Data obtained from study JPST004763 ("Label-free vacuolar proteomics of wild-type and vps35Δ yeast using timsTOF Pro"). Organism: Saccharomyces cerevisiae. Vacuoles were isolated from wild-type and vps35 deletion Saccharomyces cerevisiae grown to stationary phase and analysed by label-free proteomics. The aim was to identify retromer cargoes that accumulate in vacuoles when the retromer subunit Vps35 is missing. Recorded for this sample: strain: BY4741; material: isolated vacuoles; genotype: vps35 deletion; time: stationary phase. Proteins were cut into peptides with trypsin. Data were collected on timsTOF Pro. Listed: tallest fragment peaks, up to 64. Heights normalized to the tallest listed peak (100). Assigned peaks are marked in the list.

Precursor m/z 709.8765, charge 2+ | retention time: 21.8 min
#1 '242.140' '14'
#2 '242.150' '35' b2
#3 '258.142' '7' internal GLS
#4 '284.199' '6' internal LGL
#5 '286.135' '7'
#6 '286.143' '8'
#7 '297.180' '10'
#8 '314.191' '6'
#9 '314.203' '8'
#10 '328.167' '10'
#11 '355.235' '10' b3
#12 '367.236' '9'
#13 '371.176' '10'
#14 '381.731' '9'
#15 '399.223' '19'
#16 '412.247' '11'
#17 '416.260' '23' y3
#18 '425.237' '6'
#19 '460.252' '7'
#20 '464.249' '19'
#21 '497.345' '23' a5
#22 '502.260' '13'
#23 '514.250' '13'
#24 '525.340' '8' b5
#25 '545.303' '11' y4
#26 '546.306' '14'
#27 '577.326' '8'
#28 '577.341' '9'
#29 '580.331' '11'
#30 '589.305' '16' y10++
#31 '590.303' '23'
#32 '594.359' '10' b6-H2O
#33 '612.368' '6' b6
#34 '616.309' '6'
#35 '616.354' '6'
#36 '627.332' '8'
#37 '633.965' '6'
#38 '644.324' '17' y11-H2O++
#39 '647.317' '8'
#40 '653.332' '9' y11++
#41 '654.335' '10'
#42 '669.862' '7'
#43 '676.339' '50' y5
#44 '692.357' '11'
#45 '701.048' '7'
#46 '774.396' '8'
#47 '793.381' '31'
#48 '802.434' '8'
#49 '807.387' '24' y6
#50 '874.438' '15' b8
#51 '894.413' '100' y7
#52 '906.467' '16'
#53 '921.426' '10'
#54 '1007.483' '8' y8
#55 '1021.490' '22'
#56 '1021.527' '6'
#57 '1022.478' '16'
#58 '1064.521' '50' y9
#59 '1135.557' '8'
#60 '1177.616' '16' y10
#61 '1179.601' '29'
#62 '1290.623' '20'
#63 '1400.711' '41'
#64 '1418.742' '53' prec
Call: LQLGLSMMELQR
Conf.: 99%
Mods: none | Elemental formula: C60H107N17O18S2 | Bond coverage: 9 of 11 | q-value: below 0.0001 | Organism: Saccharomyces cerevisiae | Observed mass: 1417.738 Da | Order not fixed by the main ion series: L10-R12